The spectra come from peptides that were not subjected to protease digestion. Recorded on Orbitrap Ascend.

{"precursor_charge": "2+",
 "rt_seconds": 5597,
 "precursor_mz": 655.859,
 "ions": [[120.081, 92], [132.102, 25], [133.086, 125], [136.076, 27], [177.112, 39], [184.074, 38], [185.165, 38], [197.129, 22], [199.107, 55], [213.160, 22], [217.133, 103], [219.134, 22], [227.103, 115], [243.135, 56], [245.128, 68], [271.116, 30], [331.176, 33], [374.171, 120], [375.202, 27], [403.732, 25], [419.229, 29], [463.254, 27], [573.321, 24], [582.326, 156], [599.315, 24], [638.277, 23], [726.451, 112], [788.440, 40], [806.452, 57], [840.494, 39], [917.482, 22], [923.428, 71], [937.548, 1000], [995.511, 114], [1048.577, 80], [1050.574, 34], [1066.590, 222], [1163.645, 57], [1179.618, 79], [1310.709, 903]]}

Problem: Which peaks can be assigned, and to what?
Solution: {"Imm-F": 120.081, "y1": 132.102, "int VI-CO": 185.165, "int PE-CO": 199.107, "int VI": 213.160, "a2": 217.133, "int PE": 227.103, "y2-H2O": 243.135, "b2": 245.128, "b3": 374.171, "y10-H2O++": 573.321, "y10++": 582.326, "y6": 726.451, "y7": 840.494, "y8": 937.548, "y9-H2O": 1048.577, "b9": 1050.574, "y9": 1066.590, "y10": 1163.645, "b10": 1179.618, "parent": 1310.709}

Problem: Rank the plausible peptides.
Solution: FPEPNPRVIEL
How sure: 0.99
Other possibilities: none